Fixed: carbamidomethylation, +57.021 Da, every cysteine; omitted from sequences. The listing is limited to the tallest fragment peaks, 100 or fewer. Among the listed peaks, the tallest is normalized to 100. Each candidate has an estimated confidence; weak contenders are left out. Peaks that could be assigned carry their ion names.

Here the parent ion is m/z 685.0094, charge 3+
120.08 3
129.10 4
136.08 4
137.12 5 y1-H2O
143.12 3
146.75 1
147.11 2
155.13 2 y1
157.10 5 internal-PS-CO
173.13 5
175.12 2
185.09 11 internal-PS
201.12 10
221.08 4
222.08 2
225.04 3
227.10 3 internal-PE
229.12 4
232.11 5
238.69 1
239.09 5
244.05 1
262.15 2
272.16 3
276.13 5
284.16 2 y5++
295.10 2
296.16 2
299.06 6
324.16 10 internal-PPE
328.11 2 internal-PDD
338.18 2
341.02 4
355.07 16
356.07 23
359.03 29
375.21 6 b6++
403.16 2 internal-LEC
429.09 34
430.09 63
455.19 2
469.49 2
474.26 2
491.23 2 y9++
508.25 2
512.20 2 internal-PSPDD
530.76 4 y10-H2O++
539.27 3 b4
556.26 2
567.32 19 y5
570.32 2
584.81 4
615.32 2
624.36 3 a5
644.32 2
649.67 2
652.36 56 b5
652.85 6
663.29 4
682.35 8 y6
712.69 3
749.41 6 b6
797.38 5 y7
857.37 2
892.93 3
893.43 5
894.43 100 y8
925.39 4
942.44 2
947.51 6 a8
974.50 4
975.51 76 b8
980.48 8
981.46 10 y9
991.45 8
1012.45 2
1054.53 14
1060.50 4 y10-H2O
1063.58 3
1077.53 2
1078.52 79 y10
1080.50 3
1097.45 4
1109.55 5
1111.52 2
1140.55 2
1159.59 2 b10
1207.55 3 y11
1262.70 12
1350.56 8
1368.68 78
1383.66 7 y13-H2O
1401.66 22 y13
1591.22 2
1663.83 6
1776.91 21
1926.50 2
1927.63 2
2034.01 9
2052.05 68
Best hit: K[Label:13C(6)15N(2)]LECLPPEPSPDDPESVK[Label:13C(6)15N(2)] (99%)
PTMs: a heavy SILAC label on K1 and a heavy SILAC label on K18
Formula: C76[13C]12H141N17[15N]4O32S
Calculated monoisotopic mass: 2052.0056 Da
Precursor error: +0.4 ppm
Intensity explained: 45%
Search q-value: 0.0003
Taxon: Homo sapiens
Order not fixed by the main ion series: K1-C4, P14-V17

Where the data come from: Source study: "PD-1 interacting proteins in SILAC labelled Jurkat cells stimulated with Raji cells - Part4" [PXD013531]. The origin of the sample is Homo sapiens. Sample details: strain: Jurkat T cells with heavy-labelled Raji B cells; material: PD-1-OST affinity-purified complexes from cell lysate; extract: Strep-Tactin affinity purification. Enzyme used for proteolysis: trypsin. The instrument in this experiment was Orbitrap Fusion Lumos. Fragment m/z values are singly charged equivalents where a charge could be assigned, and as recorded otherwise.